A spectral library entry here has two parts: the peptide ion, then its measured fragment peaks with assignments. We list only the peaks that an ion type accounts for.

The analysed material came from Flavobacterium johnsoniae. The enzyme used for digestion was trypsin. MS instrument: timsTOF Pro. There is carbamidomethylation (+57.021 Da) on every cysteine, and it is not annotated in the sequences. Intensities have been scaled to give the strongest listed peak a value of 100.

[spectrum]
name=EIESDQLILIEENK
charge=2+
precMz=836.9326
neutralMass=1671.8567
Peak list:
* 745.40|100 "y6"
* 632.32|75 "y5"
* 519.24|46 "y4"
* 858.49|43 "y7"
* 797.36|35 "b7-H2O"
* 684.28|31 "b6-H2O"
* 354.16|21 "b3-H2O"
* 702.30|17 "b6"
* 1301.70|16 "y11"
* 971.58|14 "y8"
* 556.22|14 "b5-H2O"
* 815.37|12 "b7"
* 468.32|11 "internal QLIL"
* 715.87|10 "y12++"
* 502.21|9 "y4-NH3"
* 225.12|8 "b2-H2O"
* 727.41|8 "y6-H2O"
* 651.35|7 "y11++"
* 243.14|7 "b2"
Confidence in the match: 0.99